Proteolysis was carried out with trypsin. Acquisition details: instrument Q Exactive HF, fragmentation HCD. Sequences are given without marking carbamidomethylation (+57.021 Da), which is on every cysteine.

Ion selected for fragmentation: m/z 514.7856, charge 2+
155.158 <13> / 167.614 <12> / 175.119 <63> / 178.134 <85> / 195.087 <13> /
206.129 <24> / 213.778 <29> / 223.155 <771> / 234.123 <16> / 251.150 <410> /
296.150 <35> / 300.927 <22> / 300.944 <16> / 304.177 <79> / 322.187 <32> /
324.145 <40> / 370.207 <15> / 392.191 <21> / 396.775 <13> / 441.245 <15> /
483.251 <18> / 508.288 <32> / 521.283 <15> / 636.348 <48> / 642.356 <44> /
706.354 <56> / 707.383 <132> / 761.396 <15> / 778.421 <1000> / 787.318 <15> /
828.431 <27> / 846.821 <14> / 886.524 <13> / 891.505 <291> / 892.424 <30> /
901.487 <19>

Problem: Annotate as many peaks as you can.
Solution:
y(1) 175.12
y(4) 508.29
y(5) 636.35
y(6) 707.38
y(7) 778.42
y(8) 891.51
b(2) 251.15
b(3) 322.19
b(5) 521.28
y(3)-17 392.19
y(7)-17 761.40
b(3)-18 304.18
a(2) 223.16
AAQV internal 370.21

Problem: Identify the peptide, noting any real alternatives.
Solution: HIAAQVAYR
Estimated confidence: 98%
Alternative assignments: n/a

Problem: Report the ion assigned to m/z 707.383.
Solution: The signal at m/z 707.383 is annotated y(6): the last 6 residues (AQVAYR), charge 1+.

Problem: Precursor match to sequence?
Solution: theoretical_mz=514.7854; error=+0.3 ppm.